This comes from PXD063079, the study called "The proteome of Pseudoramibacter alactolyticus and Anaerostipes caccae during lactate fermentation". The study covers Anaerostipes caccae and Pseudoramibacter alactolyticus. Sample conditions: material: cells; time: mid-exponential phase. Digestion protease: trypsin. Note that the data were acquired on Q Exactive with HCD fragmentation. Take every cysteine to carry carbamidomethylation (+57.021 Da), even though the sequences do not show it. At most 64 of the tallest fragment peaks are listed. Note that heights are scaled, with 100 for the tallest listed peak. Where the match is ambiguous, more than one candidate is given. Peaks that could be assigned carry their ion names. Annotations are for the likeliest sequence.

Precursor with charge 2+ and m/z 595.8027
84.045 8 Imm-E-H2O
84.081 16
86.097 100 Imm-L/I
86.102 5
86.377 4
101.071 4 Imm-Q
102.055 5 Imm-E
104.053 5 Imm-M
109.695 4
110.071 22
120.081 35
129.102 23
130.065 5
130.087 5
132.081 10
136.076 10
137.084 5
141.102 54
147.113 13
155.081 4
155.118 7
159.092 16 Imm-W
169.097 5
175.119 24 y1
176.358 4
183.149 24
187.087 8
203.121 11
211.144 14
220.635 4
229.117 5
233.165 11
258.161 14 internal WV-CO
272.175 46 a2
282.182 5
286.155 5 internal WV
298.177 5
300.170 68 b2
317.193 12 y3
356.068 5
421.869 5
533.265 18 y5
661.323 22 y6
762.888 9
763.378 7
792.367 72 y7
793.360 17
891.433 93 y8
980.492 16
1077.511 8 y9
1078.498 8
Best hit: IWVMQSEAAR, probability 0.99
Modified residues: none; Formula: C52H83N15O15S; Mass error: -0.4 ppm; Share of listed intensity explained: 57%; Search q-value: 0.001; Protein match: Nitroreductase family protein (HMP0721_2220, E6MJN5); Residues: 52-61; Organism: Pseudoramibacter alactolyticus; Precursor neutral mass: 1189.591 Da